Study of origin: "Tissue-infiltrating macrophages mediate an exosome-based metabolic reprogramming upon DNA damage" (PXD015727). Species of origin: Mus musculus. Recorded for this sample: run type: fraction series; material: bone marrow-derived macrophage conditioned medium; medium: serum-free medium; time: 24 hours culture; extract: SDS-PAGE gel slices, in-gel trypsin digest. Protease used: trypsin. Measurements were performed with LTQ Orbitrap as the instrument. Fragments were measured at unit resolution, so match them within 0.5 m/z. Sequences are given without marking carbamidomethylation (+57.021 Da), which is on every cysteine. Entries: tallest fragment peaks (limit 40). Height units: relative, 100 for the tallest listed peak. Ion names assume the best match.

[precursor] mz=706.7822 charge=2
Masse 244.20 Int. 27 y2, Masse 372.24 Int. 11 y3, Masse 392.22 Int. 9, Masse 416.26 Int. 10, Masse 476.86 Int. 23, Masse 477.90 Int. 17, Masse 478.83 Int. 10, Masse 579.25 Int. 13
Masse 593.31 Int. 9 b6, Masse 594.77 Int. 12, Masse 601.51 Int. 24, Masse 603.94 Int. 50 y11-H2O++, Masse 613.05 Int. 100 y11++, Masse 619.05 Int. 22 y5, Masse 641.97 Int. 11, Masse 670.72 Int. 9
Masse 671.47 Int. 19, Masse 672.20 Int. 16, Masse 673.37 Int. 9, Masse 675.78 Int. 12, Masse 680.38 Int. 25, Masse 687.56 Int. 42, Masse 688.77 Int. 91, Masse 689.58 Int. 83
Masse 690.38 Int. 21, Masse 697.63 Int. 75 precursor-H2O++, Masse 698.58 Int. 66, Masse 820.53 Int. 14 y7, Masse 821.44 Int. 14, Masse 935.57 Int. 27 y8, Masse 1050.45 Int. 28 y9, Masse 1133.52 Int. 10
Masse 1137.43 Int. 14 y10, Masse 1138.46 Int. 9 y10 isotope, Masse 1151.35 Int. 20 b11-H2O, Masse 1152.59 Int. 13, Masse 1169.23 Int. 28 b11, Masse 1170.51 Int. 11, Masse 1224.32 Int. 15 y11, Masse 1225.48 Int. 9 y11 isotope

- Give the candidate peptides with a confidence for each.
  STSSDDNSSCQPK
Confidence: 0.99
Could also be: nothing close

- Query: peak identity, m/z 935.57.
  The identity of the m/z 935.57 peak is y8: the last 8 residues (DNSSCQPK), charge 1+.

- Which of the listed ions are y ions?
  y2, y3, y5, y7, y8, y9, y10 and y11.

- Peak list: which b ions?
  b6 and b11.